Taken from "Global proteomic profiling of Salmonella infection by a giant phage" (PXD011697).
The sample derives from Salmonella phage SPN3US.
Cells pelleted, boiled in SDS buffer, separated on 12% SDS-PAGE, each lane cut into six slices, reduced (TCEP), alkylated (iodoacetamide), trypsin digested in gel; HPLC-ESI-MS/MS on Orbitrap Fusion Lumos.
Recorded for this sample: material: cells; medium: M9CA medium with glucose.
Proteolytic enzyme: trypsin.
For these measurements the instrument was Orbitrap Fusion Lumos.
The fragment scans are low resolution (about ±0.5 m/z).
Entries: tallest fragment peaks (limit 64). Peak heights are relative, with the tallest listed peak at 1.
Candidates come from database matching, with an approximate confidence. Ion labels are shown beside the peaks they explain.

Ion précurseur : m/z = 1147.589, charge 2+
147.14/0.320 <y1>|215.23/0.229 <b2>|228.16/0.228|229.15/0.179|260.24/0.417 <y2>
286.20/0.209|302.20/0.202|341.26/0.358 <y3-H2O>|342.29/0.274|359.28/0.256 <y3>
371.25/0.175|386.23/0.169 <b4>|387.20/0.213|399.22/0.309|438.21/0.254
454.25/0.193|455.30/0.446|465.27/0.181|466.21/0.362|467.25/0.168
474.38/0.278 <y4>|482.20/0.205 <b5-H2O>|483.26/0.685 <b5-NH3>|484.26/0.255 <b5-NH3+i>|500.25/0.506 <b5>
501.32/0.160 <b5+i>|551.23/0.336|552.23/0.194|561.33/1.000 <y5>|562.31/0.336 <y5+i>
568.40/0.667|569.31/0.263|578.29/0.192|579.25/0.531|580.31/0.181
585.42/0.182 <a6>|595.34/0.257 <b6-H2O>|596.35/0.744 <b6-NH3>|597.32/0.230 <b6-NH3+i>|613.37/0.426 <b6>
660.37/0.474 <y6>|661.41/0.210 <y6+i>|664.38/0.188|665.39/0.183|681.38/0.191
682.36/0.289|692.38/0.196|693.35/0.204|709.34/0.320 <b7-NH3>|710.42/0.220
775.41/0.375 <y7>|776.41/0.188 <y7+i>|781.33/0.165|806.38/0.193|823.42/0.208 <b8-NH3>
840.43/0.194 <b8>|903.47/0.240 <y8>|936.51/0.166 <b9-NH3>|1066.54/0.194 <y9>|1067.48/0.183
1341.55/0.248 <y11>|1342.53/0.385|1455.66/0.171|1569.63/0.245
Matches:
1) LTGNNLLNLGW(+31.99)YQDVSDVLK - fairly confident, 90%
Mods: dioxidation on W11
Elemental formula: C102H160N26O34
Share of listed intensity explained: 53%
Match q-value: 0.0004
Neutral mass: 2293.163 Da